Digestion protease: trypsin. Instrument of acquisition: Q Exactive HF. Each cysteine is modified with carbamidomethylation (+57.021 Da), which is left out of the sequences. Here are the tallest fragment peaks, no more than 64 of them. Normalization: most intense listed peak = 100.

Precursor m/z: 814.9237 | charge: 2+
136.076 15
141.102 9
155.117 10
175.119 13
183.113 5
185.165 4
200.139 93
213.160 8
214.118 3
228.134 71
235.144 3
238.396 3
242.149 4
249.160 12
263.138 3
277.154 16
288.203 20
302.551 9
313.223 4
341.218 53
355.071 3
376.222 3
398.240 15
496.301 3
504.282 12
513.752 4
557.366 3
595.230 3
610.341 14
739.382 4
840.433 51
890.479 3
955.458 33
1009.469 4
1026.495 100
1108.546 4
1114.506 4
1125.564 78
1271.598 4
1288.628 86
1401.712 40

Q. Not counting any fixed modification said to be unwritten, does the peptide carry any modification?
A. No, none.

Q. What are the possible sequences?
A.
1) NILYVADTENHALR, very strong

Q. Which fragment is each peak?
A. imm. Y = 136.08, y1 = 175.12, a2 = 200.14, b2 = 228.13, int(YV-CO) = 235.14, int(LY-CO) = 249.16, int(YV) = 263.14, int(LY) = 277.15, y2 = 288.20, a3 = 313.22, b3 = 341.22, int(LYV) = 376.22, y4 = 496.30, b4 = 504.28, y9 2+ = 513.75, y5 = 610.34, y6 = 739.38, y7 = 840.43, y8 = 955.46, y9-NH3 = 1009.47, y9 = 1026.50, y10-NH3 = 1108.55, y10 = 1125.56, y11-NH3 = 1271.60, y11 = 1288.63, y12 = 1401.71

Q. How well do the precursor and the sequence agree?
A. Using the theoretical m/z of 814.9232, one obtains an error of +0.6 ppm.

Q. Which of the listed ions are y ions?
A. y1, y2, y4, y5, y6, y7, y8, y9, y10, y11 and y12.

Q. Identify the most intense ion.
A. For m/z 1026.495, the assignment is y9: the last 9 residues (ADTENHALR), charge 1+.

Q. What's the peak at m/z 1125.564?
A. The peak at m/z 1125.564 is assigned to y10, which represents the last 10 residues (VADTENHALR), charge 1+.